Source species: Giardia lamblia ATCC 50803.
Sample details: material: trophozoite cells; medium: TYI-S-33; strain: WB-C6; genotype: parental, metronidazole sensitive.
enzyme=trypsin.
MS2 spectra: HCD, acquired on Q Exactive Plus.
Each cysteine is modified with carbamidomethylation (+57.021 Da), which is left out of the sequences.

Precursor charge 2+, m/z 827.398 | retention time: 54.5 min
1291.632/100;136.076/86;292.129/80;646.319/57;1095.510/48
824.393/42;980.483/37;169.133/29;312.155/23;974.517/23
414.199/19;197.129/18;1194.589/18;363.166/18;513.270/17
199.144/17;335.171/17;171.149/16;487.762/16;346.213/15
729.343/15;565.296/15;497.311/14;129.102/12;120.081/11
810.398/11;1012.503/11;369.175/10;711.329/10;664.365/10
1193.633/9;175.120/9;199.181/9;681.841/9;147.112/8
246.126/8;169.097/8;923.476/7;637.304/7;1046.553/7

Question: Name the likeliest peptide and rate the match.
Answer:
1) AGYAPVDGVCVSTTTR (confidence 99%)

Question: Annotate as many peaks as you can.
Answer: 1291.632 y12, 136.076 Y immonium, 292.129 b3, 646.319 y12++, 1095.510 y10, 824.393 y7, 980.483 y9, 169.133 internal PV-CO, 312.155 internal PVD, 197.129 internal PV, 1194.589 y11, 363.166 b4, 335.171 a4, 565.296 y5, 369.175 internal PVDG, 664.365 y6, 175.120 y1, 681.841 y13++, 169.097 internal AP

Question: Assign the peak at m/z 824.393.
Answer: Ion y7 is the peak at m/z 824.393: the last 7 residues (CVSTTTR), charge 1+.

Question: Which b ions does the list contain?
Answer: b3 and b4.

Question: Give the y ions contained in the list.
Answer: y1, y5, y6, y7, y9, y10, y11, y12 and y13.